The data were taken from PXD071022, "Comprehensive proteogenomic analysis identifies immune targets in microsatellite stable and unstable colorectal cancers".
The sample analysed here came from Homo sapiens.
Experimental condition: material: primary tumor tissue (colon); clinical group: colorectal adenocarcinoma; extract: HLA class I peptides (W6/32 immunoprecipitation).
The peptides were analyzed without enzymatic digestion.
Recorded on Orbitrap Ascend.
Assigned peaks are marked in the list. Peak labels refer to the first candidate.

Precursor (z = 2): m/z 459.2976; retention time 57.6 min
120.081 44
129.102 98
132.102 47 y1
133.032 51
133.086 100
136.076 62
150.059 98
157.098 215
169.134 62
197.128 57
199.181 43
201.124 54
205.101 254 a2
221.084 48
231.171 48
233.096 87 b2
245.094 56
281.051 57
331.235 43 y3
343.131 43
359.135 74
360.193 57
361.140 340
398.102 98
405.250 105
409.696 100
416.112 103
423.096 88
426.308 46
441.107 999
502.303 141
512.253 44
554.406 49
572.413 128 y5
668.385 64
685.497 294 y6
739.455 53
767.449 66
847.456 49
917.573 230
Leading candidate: TMILKAKL, probability 95%
Modifications: none; Molecular formula: C42H80N10O10S; Precursor error: +2.9 ppm; Backbone bonds with an ion: 4 of 7; From protein: Ribosomal protein S6 kinase alpha-3 (RPS6KA3, P51812); Residues the ladder does not order: T1-M2, L4-K5, A6-K7